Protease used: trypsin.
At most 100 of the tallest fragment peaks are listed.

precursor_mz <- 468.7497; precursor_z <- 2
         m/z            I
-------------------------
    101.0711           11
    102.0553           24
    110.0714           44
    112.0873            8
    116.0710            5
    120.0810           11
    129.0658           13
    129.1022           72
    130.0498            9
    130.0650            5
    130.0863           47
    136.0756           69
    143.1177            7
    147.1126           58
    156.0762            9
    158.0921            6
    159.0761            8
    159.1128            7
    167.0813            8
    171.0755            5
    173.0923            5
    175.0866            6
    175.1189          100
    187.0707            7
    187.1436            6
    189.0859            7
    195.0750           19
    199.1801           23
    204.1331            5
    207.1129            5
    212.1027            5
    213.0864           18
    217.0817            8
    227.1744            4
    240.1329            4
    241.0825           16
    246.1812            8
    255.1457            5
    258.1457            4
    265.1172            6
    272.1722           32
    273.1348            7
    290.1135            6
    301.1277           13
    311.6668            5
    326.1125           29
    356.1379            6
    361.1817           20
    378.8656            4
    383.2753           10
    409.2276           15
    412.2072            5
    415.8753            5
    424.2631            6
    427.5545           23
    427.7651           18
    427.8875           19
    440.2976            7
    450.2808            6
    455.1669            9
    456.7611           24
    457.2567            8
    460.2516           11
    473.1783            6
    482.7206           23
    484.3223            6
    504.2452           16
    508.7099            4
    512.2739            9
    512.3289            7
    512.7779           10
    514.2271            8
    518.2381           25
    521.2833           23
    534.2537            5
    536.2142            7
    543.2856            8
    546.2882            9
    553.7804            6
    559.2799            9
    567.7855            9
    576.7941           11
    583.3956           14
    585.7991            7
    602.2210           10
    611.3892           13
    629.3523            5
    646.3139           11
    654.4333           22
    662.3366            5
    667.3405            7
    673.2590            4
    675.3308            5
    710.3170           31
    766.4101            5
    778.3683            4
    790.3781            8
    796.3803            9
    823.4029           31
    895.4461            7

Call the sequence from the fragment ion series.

From precursor m/z 468.7497 and charge 2+, the neutral mass comes to 935.485 Da.

y ladder as read from the C-terminus, with water plus a proton (19.018) as the base:
y1 175.1189: +156.1011 = R
y2 326.1125: +150.9936 = C(+47.98)
y 710.3170: +384.2045 = a gap, left open
y 823.4029: +113.0859 = L/I
Gap between the last y ion and the whole peptide (MH+): 113.09 = L/I

b series | from N-terminus | start H+ (1.007):
b2 227.1744: +226.1671 = maybe L/I + L/I
b3 383.2753: +156.1009 = R
b5 611.3892: +228.1139 = tentatively D + L/I, or E + V, order unknown
Mass difference, last b ion to MH+ minus H2O: 307.09 = tentatively C(+57.02) + F, order unknown

These singly charged ions give only part of the sequence: LLR(228.1139 Da)C(+47.98)R. Leu and Ile weigh the same, so both are written L.

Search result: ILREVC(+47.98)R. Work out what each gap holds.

Gap 228.1139 -> EV (228.111)
The whole peptide comes to 935.486 Da, against 935.485 measured.

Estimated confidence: probable, 90%
Fragment assignments:
  175.12 y1
  326.11 y2
  710.32 y5
  823.40 y6
  412.21 y6 2+
  227.17 b2
  383.28 b3
  611.39 b5
  158.09 y1-NH3
  536.21 y4-H2O
  199.18 a2
  583.40 a5
  102.06 Imm-E
  112.09 Imm-R-NH3